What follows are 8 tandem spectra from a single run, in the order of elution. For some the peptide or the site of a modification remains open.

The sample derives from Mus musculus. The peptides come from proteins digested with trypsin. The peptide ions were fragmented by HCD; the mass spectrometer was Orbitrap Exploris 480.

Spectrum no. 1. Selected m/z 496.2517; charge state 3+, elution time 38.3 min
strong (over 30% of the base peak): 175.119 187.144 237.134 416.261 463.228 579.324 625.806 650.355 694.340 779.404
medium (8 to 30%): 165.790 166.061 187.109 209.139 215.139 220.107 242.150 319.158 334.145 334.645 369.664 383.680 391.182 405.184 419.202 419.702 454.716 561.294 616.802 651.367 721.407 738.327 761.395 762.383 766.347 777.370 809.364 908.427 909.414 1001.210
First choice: VHERDEAAYGALR
ID confidence: very strong, 99%
Interpreted peaks: y11(2+) = 625.81, y4 = 416.26, y5 = 579.32, y12(3+) = 463.23, y12(2+) = 694.34, y6 = 650.36, y1 = 175.12, b2 = 237.13, b8 = 908.43, b6(2+) = 383.68, b7(2+)+i = 419.70, b5(2+) = 319.16, b7(2+) = 419.20, y10(2+) = 561.29, b6 = 766.35, GAL internal = 242.15, y11-H2O(2+) = 616.80, y7 = 721.41, b8(2+) = 454.72, a2 = 209.14

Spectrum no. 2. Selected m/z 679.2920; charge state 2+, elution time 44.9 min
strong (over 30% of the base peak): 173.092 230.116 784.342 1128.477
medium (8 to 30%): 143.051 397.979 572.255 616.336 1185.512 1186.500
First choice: NWRDPDQTDGPG
ID confidence: strong, 90%
Interpreted peaks: y2 = 173.09, b6 = 784.34, b9 = 1128.48, y3 = 230.12, b10 = 1185.51, b4 = 572.26

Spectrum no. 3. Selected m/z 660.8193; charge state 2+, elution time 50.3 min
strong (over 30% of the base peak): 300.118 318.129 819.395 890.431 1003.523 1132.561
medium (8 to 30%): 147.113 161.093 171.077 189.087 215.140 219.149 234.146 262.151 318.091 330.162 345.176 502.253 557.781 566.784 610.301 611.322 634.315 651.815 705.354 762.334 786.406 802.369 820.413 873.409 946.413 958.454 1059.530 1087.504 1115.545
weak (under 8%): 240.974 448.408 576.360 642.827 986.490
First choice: TSELANARDESK
ID confidence: strong, 90%
Interpreted peaks: y8 = 890.43, b3-H2O = 300.12, y9 = 1003.52, y7 = 819.40, b3 = 318.13, y10 = 1132.56, b10 = 1087.50, y2 = 234.15, y6 = 705.35, b2 = 189.09, b2-H2O = 171.08, a2 = 161.09, y1 = 147.11, y8-NH3 = 873.41, b9 = 958.45, y10(2+) = 566.78, p-H2O(2+) = 651.82, y11(2+) = 610.30, b5 = 502.25, y10-NH3 = 1115.55, y7-NH3 = 802.37, y3-H2O = 345.18, y5 = 634.32, y10-H2O(2+) = 557.78, y9-NH3 = 986.49

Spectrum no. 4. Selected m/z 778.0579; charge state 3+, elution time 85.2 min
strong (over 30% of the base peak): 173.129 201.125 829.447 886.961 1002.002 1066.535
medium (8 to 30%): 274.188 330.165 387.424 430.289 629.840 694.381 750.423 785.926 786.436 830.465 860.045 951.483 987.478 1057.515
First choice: SLETEN[+0.9840]SALQLQVTEREEVR
ID confidence: strong, 90%
Interpreted peaks: a2 = 173.13, y17(2+) = 1002.00, y14(2+) = 829.45, y15(2+) = 886.96, y18(2+) = 1066.54, b2 = 201.13, y12(2+) = 750.42, y16(2+) = 951.48, y2 = 274.19, y13(2+) = 785.93, y10(2+) = 629.84, b3 = 330.17, y18-H2O(2+) = 1057.52

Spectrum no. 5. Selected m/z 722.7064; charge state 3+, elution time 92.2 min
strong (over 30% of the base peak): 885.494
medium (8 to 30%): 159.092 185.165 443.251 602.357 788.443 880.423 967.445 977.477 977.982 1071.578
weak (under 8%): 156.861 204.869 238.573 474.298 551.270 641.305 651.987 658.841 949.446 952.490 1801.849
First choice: IVGGHEASESKWPWQVSLR
ID confidence: strong, 90%
Interpreted peaks: y7 = 885.49, immonium W = 159.09, y17(2+)+i = 977.98, y6 = 788.44, y8 = 1071.58, a2 = 185.17, y17(2+) = 977.48, y5 = 602.36, y7(2+) = 443.25, b10 = 967.45, b9 = 880.42, b12(2+) = 641.31, y17(3+) = 651.99, b10-H2O = 949.45, y4 = 474.30

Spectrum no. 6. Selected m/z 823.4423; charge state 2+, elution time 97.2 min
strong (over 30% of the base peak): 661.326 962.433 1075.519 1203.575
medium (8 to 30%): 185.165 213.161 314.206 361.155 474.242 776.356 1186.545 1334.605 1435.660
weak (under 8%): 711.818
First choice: TVKLQIWDTAGQER selected as M+1
ID confidence: strong, 90%
Interpreted peaks: y8 = 962.43, y9 = 1075.52, y6 = 661.33, y10 = 1203.58, y7 = 776.36, y10-NH3 = 1186.55

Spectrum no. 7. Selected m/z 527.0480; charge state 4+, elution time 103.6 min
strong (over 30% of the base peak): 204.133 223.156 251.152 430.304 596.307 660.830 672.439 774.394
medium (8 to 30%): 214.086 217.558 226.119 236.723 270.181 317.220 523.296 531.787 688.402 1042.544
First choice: HLQLAIRN[+0.9840]DEELNKLLGK
ID confidence: weak, 60%
Other candidates: HLQ[+0.9840]LAIRNDEELNKLLGK (very weak, 35%)
Same sequence; the site is what is uncertain.
Interpreted peaks (top candidate): b11(2+) = 660.83, b2 = 251.15, a2 = 223.16, y2 = 204.13, b10(2+) = 596.31, y4 = 430.30, y6 = 672.44, b13(2+) = 774.39, b9(2+) = 531.79, y3 = 317.22

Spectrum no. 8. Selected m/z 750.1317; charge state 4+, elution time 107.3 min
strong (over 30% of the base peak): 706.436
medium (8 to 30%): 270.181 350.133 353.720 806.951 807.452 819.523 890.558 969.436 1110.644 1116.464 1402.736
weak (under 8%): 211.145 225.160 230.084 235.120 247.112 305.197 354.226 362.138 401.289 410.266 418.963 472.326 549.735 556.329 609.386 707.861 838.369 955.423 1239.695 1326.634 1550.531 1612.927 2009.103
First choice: GIVM[+15.9949]DSGDGVTHTVPIYEGYALPHAILR
ID confidence: strong, 90%
Interpreted peaks: y6 = 706.44, y10 = 1110.64, y8 = 890.56, y6(2+) = 353.72, y7 = 819.52, y12 = 1402.74, y14(2+)+i = 807.45, y14(2+) = 806.95, b3 = 270.18, y11 = 1239.70, y4 = 472.33, VM[+15.9949]D internal = 362.14, PI internal = 211.15, PH internal = 235.12, VM[+15.9949] internal = 247.11, y5 = 609.39, y5(2+) = 305.20, y7(2+) = 410.27, y3 = 401.29